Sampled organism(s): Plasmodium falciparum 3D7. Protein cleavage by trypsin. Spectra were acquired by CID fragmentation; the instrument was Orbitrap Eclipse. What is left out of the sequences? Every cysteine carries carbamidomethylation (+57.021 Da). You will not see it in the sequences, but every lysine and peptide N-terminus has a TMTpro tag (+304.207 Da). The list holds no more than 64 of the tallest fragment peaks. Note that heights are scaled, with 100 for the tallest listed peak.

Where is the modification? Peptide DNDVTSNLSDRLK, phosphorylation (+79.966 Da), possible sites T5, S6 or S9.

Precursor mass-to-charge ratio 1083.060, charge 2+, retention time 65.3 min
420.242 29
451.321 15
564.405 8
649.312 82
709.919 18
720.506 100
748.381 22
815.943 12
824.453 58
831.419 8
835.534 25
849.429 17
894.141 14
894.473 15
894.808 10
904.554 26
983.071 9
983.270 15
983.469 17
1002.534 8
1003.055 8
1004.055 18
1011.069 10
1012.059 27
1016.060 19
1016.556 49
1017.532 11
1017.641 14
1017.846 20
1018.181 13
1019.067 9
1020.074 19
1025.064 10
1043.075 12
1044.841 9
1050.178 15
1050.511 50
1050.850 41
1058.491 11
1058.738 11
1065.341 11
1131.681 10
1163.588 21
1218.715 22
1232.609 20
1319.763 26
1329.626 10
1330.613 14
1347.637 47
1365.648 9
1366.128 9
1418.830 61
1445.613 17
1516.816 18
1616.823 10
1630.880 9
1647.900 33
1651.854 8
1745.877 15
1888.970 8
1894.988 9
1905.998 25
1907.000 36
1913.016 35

The modification is assigned to S9: DNDVTSNLS(ph)DRLK. ion(s): y5 at 1002.534, b7 at 1050.511 and b8 at 1163.588 | fits: S9 | does not fit: S6. Localization to S9 is in line with b5 at 849.429, b7 at 1050.511 and b8 at 1163.588; localization to T5 is not.

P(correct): 0.99
Annotation: {"451.321": "y1", "564.405": "y2", "720.506": "y3", "835.534": "y4", "1002.534": "y5", "1516.816": "y10", "1745.877": "y12", "420.242": "b1", "649.312": "b3", "748.381": "b4", "849.429": "b5", "1050.511": "b7", "1163.588": "b8", "1445.613": "b10", "904.554": "y5-H3PO4", "1017.641": "y6-H3PO4", "1131.681": "y7-H3PO4", "1218.715": "y8-H3PO4", "1319.763": "y9-H3PO4", "1418.830": "y10-H3PO4", "709.919": "y10-H3PO4++", "1647.900": "y12-H3PO4", "824.453": "y12-H3PO4++", "831.419": "b5-H2O", "1232.609": "b9-H3PO4", "1347.637": "b10-H3PO4", "1616.823": "b12-H3PO4"}